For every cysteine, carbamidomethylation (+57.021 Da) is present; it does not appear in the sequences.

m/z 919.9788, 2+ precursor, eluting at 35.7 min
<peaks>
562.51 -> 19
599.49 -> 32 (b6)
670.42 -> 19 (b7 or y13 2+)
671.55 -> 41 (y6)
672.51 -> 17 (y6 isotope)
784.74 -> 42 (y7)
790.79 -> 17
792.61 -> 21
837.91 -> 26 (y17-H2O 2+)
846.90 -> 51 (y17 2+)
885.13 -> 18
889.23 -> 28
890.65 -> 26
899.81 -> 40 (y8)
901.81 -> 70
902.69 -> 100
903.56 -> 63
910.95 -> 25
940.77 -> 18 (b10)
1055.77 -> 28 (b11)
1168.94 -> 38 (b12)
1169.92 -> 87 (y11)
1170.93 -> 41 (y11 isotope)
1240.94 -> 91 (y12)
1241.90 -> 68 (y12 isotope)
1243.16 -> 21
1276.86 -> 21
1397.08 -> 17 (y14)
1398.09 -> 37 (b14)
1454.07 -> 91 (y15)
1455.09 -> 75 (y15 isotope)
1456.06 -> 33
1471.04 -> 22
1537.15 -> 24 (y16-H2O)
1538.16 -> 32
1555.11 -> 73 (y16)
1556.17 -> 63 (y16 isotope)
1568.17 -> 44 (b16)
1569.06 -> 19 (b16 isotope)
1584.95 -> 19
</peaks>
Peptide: FHTGGVAGNVDITQGLPR, probability 0.99
PTMs: none
Theoretical neutral mass: 1837.9435 Da
Intensity explained: 67%
Backbone bonds with an ion: 11 of 17
Cleavage: one end was not made by the enzyme
Order not fixed by the main ion series: G5-V6, G8-V10, T13-Q14, G15-L16, P17-R18

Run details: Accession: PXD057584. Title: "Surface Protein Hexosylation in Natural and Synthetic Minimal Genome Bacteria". The study's record names Mycoplasmoides genitalium G37 and Mycoplasma mycoides subsp. capri str. GM12. Recorded for this sample: strain: JCVI-Syn3A; material: membrane-enriched cell fraction; genotype: synthetic minimal genome; medium: SP4 medium with 3 mg/mL maltose; time: stationary phase; extract: trypsin/Lys-C digest, C18 cleanup. Proteolysis was carried out with trypsin. Acquisition instrument: LTQ Orbitrap Velos Pro. Fragment tolerance: 0.5 m/z.